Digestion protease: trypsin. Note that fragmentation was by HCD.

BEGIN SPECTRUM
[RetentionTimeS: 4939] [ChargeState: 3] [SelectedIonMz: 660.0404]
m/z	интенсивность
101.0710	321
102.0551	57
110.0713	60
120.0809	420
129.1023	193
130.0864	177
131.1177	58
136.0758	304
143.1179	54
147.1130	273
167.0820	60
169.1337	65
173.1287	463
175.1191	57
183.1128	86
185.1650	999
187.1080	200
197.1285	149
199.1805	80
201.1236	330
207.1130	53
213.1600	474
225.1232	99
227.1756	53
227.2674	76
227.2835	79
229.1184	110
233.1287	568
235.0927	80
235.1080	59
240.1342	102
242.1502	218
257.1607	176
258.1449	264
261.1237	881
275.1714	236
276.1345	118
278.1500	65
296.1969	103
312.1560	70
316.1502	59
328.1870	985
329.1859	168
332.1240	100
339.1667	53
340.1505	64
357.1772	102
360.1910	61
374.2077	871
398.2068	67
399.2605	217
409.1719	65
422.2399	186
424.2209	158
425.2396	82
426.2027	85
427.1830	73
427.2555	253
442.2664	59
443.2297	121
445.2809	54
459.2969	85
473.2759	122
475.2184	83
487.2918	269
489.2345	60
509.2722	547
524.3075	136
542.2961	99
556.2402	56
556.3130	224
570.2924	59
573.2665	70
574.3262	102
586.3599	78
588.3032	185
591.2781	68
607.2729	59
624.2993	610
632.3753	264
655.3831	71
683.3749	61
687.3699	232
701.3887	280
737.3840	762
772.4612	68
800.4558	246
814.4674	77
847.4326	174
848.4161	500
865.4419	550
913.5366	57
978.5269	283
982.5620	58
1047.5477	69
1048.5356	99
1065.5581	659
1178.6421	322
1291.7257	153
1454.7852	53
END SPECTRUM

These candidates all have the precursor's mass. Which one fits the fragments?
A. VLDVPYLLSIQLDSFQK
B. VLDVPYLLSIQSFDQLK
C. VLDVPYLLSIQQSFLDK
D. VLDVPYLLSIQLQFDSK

Result: A, VLDVPYLLSIQLDSFQK.

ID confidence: 90%
Marked peaks: 147.1130 y1, 275.1714 y2, 422.2399 y3, 509.2722 y4, 624.2993 y5, 737.3840 y6, 865.4419 y7, 978.5269 y8, 1065.5581 y9, 1178.6421 y10, 1291.7257 y11, 1454.7852 y12, 213.1600 b2, 328.1870 b3, 427.2555 b4, 524.3075 b5, 687.3699 b6, 800.4558 b7, 913.5366 b8, 129.1023 y1-H2O, 130.0864 y1-NH3, 257.1607 y2-H2O, 258.1449 y2-NH3, 607.2729 y5-NH3, 360.1910 y6-H2O 2+, 847.4326 y7-H2O, 848.4161 y7-NH3, 424.2209 y7-H2O 2+, 1047.5477 y9-H2O, 1048.5356 y9-NH3, 982.5620 b9-H2O, 185.1650 a2, 399.2605 a4, 772.4612 a7, 169.1337 internal VP-CO, 173.1287 internal LS-CO, 183.1128 internal LS-H2O, 197.1285 internal VP, 199.1805 internal LL-CO, 201.1236 internal LS, 207.1130 internal SF-CO, 227.1756 internal LL, 229.1184 internal LD, 233.1287 internal PY-CO, 235.1080 internal SF, 242.1502 internal IQ, 261.1237 internal PY, 276.1345 internal FQ, 312.1560 internal DVP, 316.1502 internal LDS, 357.1772 internal QLD, 374.2077 internal PYL, 425.2396 internal LDVP, 442.2664 internal LSIQ, 473.2759 internal VPYL, 475.2184 internal DVPY, 487.2918 internal PYLL, 574.3262 internal PYLLS, 101.0710 imm. Q, 120.0809 imm. F, 136.0758 imm. Y